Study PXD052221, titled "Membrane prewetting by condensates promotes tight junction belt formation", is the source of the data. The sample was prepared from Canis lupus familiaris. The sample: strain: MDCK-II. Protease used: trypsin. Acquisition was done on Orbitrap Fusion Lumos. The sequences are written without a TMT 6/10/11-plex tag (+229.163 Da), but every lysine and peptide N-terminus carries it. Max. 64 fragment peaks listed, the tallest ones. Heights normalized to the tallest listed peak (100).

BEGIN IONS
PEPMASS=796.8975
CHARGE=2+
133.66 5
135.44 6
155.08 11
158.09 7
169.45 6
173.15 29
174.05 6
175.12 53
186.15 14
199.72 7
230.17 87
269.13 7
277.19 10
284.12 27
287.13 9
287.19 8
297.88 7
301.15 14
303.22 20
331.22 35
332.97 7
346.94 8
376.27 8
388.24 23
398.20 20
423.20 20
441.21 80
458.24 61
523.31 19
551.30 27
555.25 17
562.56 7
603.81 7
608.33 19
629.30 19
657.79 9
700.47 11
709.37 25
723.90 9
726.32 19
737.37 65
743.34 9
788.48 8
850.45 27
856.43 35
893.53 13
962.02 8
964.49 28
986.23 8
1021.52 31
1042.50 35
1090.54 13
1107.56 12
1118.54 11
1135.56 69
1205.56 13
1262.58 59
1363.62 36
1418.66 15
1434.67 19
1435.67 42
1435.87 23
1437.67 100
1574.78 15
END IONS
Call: TGYGELNGNPGER
P(correct): 0.99
Elemental formula: C64[13C]4H106N19[15N]O24
Theoretical neutral mass: 1591.7793 Da
Mass error: +0.7 ppm
Backbone bonds with an ion: 10 of 12
Measured neutral mass: 1591.780 Da
Identified fragments:
175.12 y1
458.24 y4
629.30 y6
743.34 y7
856.43 y8
1042.50 y10
1205.56 y11
1262.58 y12
331.22 b1
388.24 b2
551.30 b3
608.33 b4
737.37 b5
850.45 b6
964.49 b7
1021.52 b8
1135.56 b9
158.09 y1-17
287.13 y2-17
441.21 y4-17
555.25 y5-17
726.32 y7-17
1118.54 b9-17
303.22 a1
523.31 a3
709.37 a5
1107.56 a9
155.08 internal-PG
269.13 internal-GNP
284.12 internal-PGE
230.17 intact tag